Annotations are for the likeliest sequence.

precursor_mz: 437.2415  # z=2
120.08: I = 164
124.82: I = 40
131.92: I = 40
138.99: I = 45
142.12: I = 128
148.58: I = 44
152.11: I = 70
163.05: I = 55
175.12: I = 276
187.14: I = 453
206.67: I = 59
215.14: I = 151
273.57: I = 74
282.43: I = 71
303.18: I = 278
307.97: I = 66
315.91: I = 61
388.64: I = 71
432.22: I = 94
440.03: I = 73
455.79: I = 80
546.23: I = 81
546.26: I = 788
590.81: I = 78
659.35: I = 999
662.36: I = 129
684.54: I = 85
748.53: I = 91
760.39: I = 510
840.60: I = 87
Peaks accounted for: 175.12 is y_1 | 303.18 is y_2 | 432.22 is y_3 | 546.26 is y_4 | 659.35 is y_5 | 760.39 is y_6 | 215.14 is b_2 | 187.14 is a_2
Call: LTINEQR - very high, 99%
Calculated monoisotopic mass: 872.4716 Da | Share of listed intensity explained: 68% | Bond coverage: 6 of 6 | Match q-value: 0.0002 | From protein: DUF29 domain-containing protein (THSYN_26275, A0A2K8UHG4) | Residues whose order the peaks leave open: none

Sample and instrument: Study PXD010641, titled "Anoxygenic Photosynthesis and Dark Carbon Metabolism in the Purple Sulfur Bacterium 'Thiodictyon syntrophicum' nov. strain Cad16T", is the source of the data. Species of origin: Candidatus Thiodictyon syntrophicum str. Cad16. Sample details: strain: Cad16T; genome: GCA_002813775.1; material: cells from in situ dialysis bag culture; medium: autotrophic Pfennig's medium II; setting: Lake Cadagno chemocline, in situ. Peptides were generated by digestion with trypsin. Spectra were recorded on Q Exactive using HCD fragmentation.